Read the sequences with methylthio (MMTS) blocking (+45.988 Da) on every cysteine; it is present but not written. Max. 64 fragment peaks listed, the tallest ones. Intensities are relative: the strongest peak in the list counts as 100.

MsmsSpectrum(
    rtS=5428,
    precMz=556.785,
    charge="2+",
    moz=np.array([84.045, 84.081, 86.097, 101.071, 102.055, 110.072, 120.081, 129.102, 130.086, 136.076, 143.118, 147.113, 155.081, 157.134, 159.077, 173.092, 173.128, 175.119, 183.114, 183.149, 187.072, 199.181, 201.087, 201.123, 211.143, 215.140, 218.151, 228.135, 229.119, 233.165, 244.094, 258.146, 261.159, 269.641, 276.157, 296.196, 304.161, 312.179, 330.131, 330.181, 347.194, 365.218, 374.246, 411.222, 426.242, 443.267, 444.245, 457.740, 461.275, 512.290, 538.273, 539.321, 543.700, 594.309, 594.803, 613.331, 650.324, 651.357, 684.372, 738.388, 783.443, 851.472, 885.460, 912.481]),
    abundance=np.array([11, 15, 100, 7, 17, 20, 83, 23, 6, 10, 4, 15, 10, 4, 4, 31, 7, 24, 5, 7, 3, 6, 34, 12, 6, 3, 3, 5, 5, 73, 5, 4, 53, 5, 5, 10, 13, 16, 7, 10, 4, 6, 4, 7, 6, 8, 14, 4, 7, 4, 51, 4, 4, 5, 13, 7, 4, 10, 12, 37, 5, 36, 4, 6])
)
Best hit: AEEVATFFAK
Assignment confidence: almost certain
Other possibilities: nothing close
Theoretical neutral mass: 1111.5550 Da | Bonds covered: 8 of 9 | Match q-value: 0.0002 | Protein's organism: Homo sapiens | Precursor neutral mass: 1111.555 Da | Order not fixed by the main ion series: A1-E2
Marked peaks: 120.081 (imm(F)), 201.087 (b2), 173.092 (a2), 129.102 (y1-H2O), 102.055 (imm(E)), 147.113 (y1), 84.081 (imm(K-NH3)), 201.123 (y2-NH3), 684.372 (y6), 84.045 (imm(E-H2O)), 613.331 (y5), 330.131 (b3), 130.086 (y1-NH3), 912.481 (y8), 365.218 (y3), 783.443 (y7), 512.290 (y4), 218.151 (y2)

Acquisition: Biological source: Homo sapiens. Sample conditions: strain: HEK293T; material: cells (anti-FLAG immunoprecipitate); time: 48 h after transfection. The peptides come from proteins digested with trypsin. Tandem mass spectra were obtained on Q Exactive by means of HCD fragmentation.